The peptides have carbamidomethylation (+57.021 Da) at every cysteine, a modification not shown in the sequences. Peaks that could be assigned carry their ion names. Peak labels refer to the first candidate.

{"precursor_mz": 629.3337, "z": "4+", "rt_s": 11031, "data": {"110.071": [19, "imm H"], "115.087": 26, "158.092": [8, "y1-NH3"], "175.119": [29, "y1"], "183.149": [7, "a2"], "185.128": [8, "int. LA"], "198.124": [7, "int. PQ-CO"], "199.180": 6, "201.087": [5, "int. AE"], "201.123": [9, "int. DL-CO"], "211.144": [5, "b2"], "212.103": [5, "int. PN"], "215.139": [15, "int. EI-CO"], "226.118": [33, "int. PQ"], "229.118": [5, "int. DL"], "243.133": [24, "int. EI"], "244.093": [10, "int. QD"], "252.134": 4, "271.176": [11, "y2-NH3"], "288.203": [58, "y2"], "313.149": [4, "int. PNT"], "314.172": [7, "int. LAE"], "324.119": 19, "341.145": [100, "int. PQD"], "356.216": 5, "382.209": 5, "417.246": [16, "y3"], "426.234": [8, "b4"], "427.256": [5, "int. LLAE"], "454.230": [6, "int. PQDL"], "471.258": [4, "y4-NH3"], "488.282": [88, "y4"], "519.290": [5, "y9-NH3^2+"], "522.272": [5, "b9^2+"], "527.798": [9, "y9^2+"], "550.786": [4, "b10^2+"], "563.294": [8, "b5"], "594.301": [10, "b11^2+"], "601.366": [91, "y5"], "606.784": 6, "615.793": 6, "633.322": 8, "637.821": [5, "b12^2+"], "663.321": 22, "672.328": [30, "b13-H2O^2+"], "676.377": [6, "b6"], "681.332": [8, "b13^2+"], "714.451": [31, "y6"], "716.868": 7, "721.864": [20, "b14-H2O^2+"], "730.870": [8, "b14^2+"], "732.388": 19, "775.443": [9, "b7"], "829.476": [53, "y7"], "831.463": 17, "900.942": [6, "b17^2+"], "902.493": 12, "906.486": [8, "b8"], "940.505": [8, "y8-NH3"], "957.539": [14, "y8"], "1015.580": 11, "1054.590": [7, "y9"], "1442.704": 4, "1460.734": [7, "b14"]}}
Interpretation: LPNTHLVMHGSSSVPQDLLAEIR
ID confidence: very high
Modified residues: none
Molecular formula: C109H180N32O34S
Precursor error: -0.1 ppm
Explained intensity: 83%
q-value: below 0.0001
Source protein: Fructose-1,6-bisphosphate aldolase (fba, A0ABR4R8W4)
Protein's organism: Bordetella bronchiseptica
Neutral mass: 2513.306 Da

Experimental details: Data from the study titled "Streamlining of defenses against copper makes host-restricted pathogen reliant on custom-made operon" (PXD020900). Sample from Bordetella bronchiseptica. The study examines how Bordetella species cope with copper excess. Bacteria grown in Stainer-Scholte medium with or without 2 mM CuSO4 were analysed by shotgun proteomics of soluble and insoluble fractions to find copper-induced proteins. The sample: material: cells; medium: Stainer-Scholte medium. The digest was prepared with trypsin. The mass spectrometer used for acquisition was Q Exactive.